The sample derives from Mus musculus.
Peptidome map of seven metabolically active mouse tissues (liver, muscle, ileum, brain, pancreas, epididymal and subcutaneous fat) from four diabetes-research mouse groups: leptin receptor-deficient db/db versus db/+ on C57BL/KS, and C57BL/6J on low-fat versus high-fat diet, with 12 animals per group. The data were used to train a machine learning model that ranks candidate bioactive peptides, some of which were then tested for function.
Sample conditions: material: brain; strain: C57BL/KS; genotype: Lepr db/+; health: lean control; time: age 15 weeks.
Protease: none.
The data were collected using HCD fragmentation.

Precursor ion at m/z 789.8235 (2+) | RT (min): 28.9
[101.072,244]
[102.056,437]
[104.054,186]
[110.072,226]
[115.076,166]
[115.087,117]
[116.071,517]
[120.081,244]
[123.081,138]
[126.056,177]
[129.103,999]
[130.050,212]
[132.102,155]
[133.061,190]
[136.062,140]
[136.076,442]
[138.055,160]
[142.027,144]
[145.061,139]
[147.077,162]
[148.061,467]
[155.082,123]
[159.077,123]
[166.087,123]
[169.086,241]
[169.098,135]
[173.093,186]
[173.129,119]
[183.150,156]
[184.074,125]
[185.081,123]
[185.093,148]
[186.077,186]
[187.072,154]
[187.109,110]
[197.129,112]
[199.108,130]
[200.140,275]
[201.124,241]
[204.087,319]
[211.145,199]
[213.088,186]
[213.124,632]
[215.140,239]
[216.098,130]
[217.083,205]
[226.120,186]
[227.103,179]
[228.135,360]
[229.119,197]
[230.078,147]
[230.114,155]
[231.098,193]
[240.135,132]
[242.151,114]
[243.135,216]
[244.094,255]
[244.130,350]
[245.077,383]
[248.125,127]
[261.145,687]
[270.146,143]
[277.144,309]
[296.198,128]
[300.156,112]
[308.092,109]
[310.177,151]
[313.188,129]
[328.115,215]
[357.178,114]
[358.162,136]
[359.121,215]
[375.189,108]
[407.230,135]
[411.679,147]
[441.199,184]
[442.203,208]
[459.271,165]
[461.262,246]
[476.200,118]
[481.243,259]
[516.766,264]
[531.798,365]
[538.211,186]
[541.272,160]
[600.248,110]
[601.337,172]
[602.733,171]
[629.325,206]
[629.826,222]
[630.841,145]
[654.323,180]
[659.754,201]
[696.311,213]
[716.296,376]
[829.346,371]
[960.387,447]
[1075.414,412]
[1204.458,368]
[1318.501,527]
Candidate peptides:
1) NDARENEMDENLE (99%)
Modified residues: none | Calculated mass: 1577.6264 Da | Error: +3.8 ppm | Backbone bonds with an ion: 7 of 12 | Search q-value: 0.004 | Taxon: Mus musculus | Measured neutral mass: 1577.632 Da
Assigned peaks:
m/z 261.145: y2
m/z 1318.501: b11
m/z 148.061: y1
m/z 960.387: b8
m/z 102.056: E immonium
m/z 1075.414: b9
m/z 716.296: b12 2+
m/z 829.346: b7
m/z 1204.458: b10
m/z 243.135: y2-H2O
m/z 359.121: DEN internal
m/z 130.050: y1-H2O
m/z 659.754: b11 2+
m/z 104.054: M immonium
m/z 538.211: b9 2+
m/z 602.733: b10 2+
m/z 230.078: b2
m/z 358.162: y3-NH3
m/z 357.178: y3-H2O
m/z 375.189: y3